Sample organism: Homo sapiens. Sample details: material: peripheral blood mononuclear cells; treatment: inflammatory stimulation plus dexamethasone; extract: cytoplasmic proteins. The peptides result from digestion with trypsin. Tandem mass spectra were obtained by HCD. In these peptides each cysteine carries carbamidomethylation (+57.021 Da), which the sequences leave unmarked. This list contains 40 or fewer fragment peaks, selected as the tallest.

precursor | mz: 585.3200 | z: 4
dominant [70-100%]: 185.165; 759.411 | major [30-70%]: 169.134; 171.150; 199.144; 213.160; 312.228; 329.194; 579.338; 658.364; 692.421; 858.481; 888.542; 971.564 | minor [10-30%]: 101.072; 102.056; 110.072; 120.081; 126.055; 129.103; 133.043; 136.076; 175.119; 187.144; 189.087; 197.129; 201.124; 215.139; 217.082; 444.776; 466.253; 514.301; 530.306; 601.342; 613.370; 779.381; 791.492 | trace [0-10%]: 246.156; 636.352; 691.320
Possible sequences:
1) VLQATAHAQAQLGCPVIIHPGR selected as M+1 80%
Observed mass: 2337.251 Da (M+1 peak)
Fragment ions: {"imm. Q": 101.072, "imm. H": 110.072, "imm. C(cam)": 133.043, "y1": 175.119, "a2": 185.165, "b2": 213.160, "y3": 329.194, "y8++": 444.776, "y4": 466.253, "y5": 579.338, "b13-H2O++": 636.352, "y6": 692.421, "y7": 791.492, "y8": 888.542}